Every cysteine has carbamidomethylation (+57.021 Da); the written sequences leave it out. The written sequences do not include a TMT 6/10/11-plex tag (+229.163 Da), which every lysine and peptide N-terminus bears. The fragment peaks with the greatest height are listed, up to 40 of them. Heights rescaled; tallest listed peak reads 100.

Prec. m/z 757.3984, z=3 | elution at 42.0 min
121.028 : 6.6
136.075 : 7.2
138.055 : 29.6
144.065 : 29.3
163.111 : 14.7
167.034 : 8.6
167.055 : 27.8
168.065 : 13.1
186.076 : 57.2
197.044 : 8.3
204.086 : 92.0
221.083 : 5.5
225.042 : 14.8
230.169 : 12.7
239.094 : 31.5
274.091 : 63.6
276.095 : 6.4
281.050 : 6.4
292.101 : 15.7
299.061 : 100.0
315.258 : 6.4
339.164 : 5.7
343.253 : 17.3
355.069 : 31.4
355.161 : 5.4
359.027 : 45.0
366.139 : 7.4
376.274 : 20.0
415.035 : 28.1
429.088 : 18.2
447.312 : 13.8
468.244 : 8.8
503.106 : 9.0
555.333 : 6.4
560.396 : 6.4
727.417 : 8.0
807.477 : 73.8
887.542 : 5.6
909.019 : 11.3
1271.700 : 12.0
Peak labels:
* 376.274 = y1+
* 447.312 = y2+
* 560.396 = y3+
* 887.542 = y6+
* 1271.700 = y10+
* 343.253 = b1+
* 555.333 = b3+
* 727.417 = b5+
* 315.258 = a1+
* 138.055 = HexNAc fragment oxonium
* 144.065 = HexNAc fragment oxonium
* 168.065 = HexNAc-2H2O oxonium
* 186.076 = HexNAc-H2O oxonium
* 204.086 = HexNAc oxonium
* 274.091 = NeuAc-H2O oxonium
* 292.101 = NeuAc oxonium
* 366.139 = HexHexNAc oxonium
* 807.477 = Y0++
* 909.019 = Y1++
* 230.169 = whole tag
Ranking:
#1 LPDATPTELAK with O-linked sugar of composition HexNAc1Hex1NeuAc1 (+656.228 Da) (unlocalised) (confidence 90%)

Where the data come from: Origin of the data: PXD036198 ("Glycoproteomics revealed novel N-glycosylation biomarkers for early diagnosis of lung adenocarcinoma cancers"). This one is from Homo sapiens. Sample details: material: blood plasma; extract: HILIC-enriched N-glycopeptides, deglycosylated with PNGase F; mixed groups: stage I lung adenocarcinoma and healthy controls. Protease used: trypsin. MS/MS on Q Exactive HF, fragmentation by HCD.